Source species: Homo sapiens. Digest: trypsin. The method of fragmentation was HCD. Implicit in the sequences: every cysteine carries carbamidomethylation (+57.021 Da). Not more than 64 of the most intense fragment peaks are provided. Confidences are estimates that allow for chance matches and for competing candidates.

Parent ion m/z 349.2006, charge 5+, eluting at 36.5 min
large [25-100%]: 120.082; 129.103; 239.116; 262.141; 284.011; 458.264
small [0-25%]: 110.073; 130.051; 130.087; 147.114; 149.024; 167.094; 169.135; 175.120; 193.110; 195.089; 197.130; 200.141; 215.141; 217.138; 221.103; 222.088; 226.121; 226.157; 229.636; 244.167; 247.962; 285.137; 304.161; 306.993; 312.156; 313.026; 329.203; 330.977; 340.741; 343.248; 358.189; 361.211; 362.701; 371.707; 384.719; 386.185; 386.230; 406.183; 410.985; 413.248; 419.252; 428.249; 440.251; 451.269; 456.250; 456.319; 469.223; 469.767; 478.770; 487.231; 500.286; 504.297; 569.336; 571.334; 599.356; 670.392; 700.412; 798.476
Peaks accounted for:
129.103	y1-18
458.264	y4
239.116	b2
120.082	F immonium
262.141	y2
147.114	y1
569.336	y5-17
371.707	b6^2
130.087	y1-17
384.719	y7-18^2
110.073	H immonium
229.636	y4^2
312.156	PVD internal
419.252	y11^3
221.103	b2-18
169.135	PV-28 internal
361.211	y3
386.185	b3
362.701	b6-18^2
500.286	RLTE internal
285.137	HF internal
197.130	PV internal
469.767	b8-18^2
358.189	a3
200.141	AK internal
386.230	y10^3
329.203	y6^2
670.392	y12-17^2
469.223	b4-18
440.251	y4-18
504.297	FTVR internal
215.141	LT internal
487.231	b4
428.249	b7^2
226.157	KP internal
478.770	b8^2
Proposed sequence: THFTVRLTEAKPVDK 99%
Elemental formula: C78H128N22O23
Monoisotopic mass: 1740.9523 Da
Share of listed intensity explained: 74%
Bond coverage: 12 of 14
Taxon: Homo sapiens